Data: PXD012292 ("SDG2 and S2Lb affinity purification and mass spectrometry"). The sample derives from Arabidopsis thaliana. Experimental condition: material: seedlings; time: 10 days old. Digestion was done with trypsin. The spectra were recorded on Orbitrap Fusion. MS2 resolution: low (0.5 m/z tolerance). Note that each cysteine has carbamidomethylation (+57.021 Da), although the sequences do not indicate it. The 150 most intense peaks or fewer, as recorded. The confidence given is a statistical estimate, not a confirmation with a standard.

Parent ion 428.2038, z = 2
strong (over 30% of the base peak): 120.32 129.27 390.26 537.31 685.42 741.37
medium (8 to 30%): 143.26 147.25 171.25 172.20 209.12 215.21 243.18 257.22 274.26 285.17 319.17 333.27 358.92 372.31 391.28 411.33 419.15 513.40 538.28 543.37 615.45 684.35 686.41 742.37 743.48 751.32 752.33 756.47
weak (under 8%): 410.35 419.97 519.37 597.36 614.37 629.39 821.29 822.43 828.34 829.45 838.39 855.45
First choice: NGFFGGEK (0.99)
PTMs: none; Mass error: +0.9 ppm; Backbone bonds with an ion: 6 of 7; From protein: (thale cress) hypothetical protein (AXX17_At1g03340, A0A178WEF3); Organism: Arabidopsis thaliana; Neutral mass: 854.393 Da; Order taken from the database: G6-E7
Ions assigned: 537.31 = y5; 390.26 = y4; 120.32 = immonium F; 741.37 = y7; 129.27 = y1-H2O; 538.28 = y5 isotope; 147.25 = y1; 172.20 = b2; 684.35 = y6; 319.17 = b3; 391.28 = y4 isotope; 742.37 = y7 isotope; 333.27 = y3; 419.15 = prec-H2O(2+); 519.37 = y5-H2O